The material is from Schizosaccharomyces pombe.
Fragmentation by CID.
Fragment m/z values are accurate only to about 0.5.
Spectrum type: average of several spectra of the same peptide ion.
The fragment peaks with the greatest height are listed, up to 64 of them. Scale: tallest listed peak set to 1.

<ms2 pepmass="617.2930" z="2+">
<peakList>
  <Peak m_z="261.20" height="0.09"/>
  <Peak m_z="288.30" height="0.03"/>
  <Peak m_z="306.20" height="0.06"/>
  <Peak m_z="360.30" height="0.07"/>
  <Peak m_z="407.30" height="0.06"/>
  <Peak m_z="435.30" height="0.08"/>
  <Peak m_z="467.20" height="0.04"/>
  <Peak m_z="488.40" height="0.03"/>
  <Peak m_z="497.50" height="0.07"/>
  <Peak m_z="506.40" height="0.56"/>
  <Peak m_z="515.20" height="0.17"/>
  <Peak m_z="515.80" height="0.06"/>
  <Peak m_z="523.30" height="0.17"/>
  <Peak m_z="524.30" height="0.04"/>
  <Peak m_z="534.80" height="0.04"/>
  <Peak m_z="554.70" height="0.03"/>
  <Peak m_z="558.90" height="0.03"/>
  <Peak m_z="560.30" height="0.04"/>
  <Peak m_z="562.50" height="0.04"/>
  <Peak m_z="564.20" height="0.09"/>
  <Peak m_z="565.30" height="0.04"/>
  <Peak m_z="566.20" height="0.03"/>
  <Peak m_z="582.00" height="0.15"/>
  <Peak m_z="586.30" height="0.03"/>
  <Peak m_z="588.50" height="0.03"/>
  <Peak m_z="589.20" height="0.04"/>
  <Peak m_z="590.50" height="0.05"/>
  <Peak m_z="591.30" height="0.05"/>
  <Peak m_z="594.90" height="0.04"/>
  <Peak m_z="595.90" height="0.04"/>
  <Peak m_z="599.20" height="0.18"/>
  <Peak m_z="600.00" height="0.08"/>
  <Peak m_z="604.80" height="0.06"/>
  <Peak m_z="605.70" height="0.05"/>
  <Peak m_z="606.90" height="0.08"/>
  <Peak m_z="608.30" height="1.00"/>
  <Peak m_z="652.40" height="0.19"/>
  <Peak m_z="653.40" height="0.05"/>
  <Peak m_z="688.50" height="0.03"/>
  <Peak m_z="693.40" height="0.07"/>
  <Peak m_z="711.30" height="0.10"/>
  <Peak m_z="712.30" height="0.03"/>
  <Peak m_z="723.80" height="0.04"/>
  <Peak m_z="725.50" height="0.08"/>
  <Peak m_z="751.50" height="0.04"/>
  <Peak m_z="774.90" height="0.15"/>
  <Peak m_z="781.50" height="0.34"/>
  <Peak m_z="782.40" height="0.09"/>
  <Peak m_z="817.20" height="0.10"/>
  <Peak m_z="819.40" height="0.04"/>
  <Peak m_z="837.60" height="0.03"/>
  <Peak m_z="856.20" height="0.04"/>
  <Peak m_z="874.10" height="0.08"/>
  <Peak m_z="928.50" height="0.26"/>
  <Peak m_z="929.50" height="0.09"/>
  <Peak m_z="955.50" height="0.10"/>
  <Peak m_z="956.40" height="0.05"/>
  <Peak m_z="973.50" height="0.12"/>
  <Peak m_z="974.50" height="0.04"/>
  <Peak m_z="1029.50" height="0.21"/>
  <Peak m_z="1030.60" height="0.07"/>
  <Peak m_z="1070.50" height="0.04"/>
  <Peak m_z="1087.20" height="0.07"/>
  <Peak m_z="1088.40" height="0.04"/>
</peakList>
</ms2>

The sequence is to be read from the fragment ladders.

From precursor m/z 617.2930 and charge 2+, the neutral mass comes to 1232.571 Da.

y series, C-terminal end first, starting from the mass of water plus a proton (19.018):
y2 261.20: +242.18 = a gap consistent with E + L/I, or K/Q + N
y3 360.30: +99.10 = V
y4 523.30: +163.00 = Y
y5 652.40: +129.10 = E
y6 781.50: +129.10 = E
y7 928.50: +147.00 = F
y8 1029.50: +101.00 = T
Final y -> MH+: 204.08 = a gap consistent with C + T, or F + G, or G + M(+15.99)

In the b series, reading runs from the N-terminus and begins at a proton (1.007):
b 306.20: +305.19 = a stretch of undetermined residues
b 711.30: +405.10 = a stretch of undetermined residues
b 973.50: +262.20 = a gap consistent with D + F, or D + M(+15.99), or M + M, or V + Y
Subtracting water and the last b ion from MH+: 242.07 = a gap consistent with E + L/I, or K/Q + N

The steps fix <204.08>TFEEYV<242.18>, where a mass stands for residues that they leave open.

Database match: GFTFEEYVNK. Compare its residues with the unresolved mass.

GF weighs 204.090, for the gap of 204.08.
NK weighs 242.138, for the gap of 242.18.
The peptide's calculated mass is 1232.571 Da.

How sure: almost certain, 99%
What each peak is: 608.30 p-H2O++ | 506.40 y8-H2O++ | 781.50 y6+ | 928.50 y7+ | 1029.50 y8+ | 652.40 y5+ | 523.30 y4+ | 515.20 y8++ | 973.50 b8+ | 955.50 b8-H2O+ | 711.30 b6+ | 261.20 y2+ | 929.50 y7+ iso1 | 782.40 y6+ iso1 | 564.20 b5-H2O+ | 435.30 b4-H2O+ | 360.30 y3+ | 1030.60 y8+ iso1 | 693.40 b6-H2O+ | 306.20 b3+ | 653.40 y5+ iso1 | 956.40 b8-H2O+ iso1 | 974.50 b8+ iso1 | 524.30 y4+ iso1 | 1070.50 b9-NH3+ | 565.30 b5-H2O+ iso1 | 712.30 b6+ iso1 | 288.30 b3-H2O+